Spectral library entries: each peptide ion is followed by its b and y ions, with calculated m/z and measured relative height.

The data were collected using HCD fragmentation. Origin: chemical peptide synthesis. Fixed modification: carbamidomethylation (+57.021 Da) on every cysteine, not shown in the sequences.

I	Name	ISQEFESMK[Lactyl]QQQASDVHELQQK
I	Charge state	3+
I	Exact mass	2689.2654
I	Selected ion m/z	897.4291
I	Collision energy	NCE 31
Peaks
138.089:59 y(2)++ | 147.113:537 y(1) | 201.123:406 b(2) | 275.171:585 y(2) | 329.182:483 b(3) | 391.711:369 y(6)++ | 403.230:403 y(3) | 441.246:161 y(7)++ |
458.225:393 b(4) | 498.759:82 y(8)++ | 516.314:608 y(4) | 542.275:290 y(9)++ | 577.794:305 y(10)++ | 605.293:190 b(5) | 640.795:76 b(10)++ | 641.823:94 y(11)++ |
645.357:345 y(5) | 734.336:185 b(6) | 769.882:136 y(13)++ | 782.416:999 y(6) | 804.372:175 b(13)++ | 821.368:122 b(7) | 869.940:590 y(14)++ | 881.484:897 y(7) |
935.460:152 y(15)++ | 952.408:109 b(8) | 978.976:838 y(16)++ | 996.511:293 y(8) | 1043.497:276 y(17)++ | 1083.543:499 y(9) | 1117.031:726 y(18)++ | 1152.524:22 b(9) |
1154.580:515 y(10) | 1181.553:458 y(19)++ | 1245.582:61 y(20)++ | 1280.583:256 b(10) | 1282.639:434 y(11) | 1289.098:92 y(21)++ | 1536.700:24 b(12) | 1538.756:282 y(13) |
1738.872:20 y(14)

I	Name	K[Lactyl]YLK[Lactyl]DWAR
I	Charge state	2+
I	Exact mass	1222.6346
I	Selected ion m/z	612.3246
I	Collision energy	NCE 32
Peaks
175.119:336 y(1) | 246.156:36 y(2) | 339.197:17 b(4)++ | 364.187:44 b(2) | 432.235:27 y(3) | 477.271:24 b(3) | 525.269:999 b(7)++ | 547.262:35 y(4) |
747.378:173 y(5) | 792.414:5 b(5) | 860.462:92 y(6) | 1023.526:52 y(7) | 1049.530:6 b(7)

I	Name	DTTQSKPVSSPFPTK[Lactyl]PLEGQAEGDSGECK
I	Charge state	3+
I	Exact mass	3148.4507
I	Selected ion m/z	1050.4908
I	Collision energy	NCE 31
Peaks
147.113:319 y(1) | 217.082:251 b(2) | 218.597:84 y(3)++ | 318.130:164 b(3) | 331.161:137 b(6)++ | 436.186:90 y(3) | 493.208:23 y(4) | 533.220:443 b(5) |
580.240:161 y(5) | 638.314:81 b(12)++ | 661.315:222 b(6) | 758.368:13 b(7) | 837.423:44 b(15)++ | 857.436:183 b(8) | 937.925:155 y(17)++ | 944.468:88 b(9) |
1007.012:99 b(18)++ | 1031.500:404 b(10) | 1137.448:45 y(11) | 1275.622:999 b(12) | 1285.616:41 b(24)++ | 1473.722:99 b(14) | 1476.627:23 y(14) | 1673.838:215 b(15)

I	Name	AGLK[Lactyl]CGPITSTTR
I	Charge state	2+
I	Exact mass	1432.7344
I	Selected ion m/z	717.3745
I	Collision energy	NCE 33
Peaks
129.066:14 b(2) | 175.119:152 y(1) | 242.150:154 b(3) | 276.167:39 y(2) | 377.214:31 y(3) | 442.266:133 b(4) | 464.246:130 y(4) | 565.294:241 y(5) |
659.318:23 b(6) | 678.378:17 y(6) | 681.856:22 y(12)++ | 775.431:343 y(7) | 832.452:999 y(8) | 1362.705:24 y(12)

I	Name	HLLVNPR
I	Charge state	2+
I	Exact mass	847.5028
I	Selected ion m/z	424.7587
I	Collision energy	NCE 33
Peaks
175.119:58 y(1) | 251.150:425 b(2) | 272.172:120 y(2) | 364.234:36 b(3) | 386.215:51 y(3) | 463.303:19 b(4) | 485.283:210 y(4) | 577.346:16 b(5) |
598.367:999 y(5) | 711.451:706 y(6)

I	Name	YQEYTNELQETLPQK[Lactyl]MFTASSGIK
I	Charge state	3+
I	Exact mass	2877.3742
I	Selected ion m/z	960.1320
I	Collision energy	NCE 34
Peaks
147.113:999 y(1) | 260.197:350 y(2) | 292.129:465 b(2) | 421.172:439 b(3) | 683.855:478 y(12)++ | 810.436:411 y(8) | 941.476:595 y(9) | 1141.592:927 y(10) |
1366.703:895 y(12)

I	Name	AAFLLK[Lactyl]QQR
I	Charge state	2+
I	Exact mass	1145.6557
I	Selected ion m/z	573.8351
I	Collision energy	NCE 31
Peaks
143.081:225 b(2) | 175.119:678 y(1) | 290.150:727 b(3) | 303.178:110 y(2) | 372.722:107 y(5)++ | 403.234:181 b(4) | 429.264:34 y(6)++ | 431.236:363 y(3) |
502.798:17 y(7)++ | 631.352:595 y(4) | 716.434:14 b(6) | 744.436:999 y(5) | 844.493:17 b(7) | 857.520:330 y(6) | 1004.589:154 y(7)

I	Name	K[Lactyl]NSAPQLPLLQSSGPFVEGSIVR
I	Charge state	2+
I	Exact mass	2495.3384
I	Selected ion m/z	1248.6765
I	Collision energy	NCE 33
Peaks
175.119:137 y(1) | 315.166:295 b(2) | 402.198:214 b(3) | 473.235:122 b(4) | 531.325:262 y(5) | 570.288:45 b(5) | 660.367:93 y(6) | 759.436:52 y(7) |
811.431:60 b(7) | 1003.557:143 y(9) | 1060.579:189 y(10) | 1147.611:169 y(11) | 1148.618:64 y(22)++ | 1234.643:381 y(12) | 1362.701:289 y(13) | 1475.785:211 y(14) |
1588.869:63 y(15) | 1685.922:999 y(16) | 1799.006:109 y(17)